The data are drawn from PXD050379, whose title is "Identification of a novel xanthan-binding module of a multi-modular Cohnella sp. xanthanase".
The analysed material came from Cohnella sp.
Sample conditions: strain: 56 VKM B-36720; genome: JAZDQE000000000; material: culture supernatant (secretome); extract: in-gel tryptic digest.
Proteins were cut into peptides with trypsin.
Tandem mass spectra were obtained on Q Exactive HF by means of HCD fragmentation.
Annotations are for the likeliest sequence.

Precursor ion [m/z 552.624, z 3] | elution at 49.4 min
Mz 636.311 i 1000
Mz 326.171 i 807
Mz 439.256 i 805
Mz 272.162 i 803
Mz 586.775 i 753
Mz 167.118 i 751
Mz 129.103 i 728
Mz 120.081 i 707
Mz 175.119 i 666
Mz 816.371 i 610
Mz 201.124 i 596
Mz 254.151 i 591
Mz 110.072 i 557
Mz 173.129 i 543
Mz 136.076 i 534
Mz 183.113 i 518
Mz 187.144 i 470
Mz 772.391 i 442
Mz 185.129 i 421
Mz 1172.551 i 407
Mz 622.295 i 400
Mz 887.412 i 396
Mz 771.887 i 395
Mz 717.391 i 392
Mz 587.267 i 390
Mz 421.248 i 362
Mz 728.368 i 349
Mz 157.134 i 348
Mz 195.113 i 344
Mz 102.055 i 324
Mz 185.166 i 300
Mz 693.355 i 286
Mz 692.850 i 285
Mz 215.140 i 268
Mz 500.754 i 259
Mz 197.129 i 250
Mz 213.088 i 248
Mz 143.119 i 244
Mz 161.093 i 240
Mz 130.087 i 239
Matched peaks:
| m/z | ion |
|---|---|
| 175.119 | y1 |
| 622.295 | y5 |
| 816.371 | y7 |
| 887.412 | y8 |
| 500.754 | y9++ |
| 1172.551 | y11 |
| 586.775 | y11++ |
| 636.311 | y12++ |
| 692.850 | y13++ |
| 728.368 | y14++ |
| 771.887 | y15++ |
| 201.124 | b2 |
| 272.162 | b3 |
| 183.113 | b2-H2O |
| 254.151 | b3-H2O |
| 173.129 | a2 |
| 157.134 | int. AL-CO |
| 185.129 | int. AL |
| 110.072 | imm. H |
| 120.081 | imm. F |
| 693.355 | y13++ iso1 |
| 772.391 | y15++ iso1 |
Peptide call: ISALVGDLAGHGFQDR, probability 99%
PTMs: none
Elemental formula: C72H114N22O23
Calculated mass: 1654.8427 Da
Bonds covered: 10 of 15
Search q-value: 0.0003
Observed mass: 1654.850 Da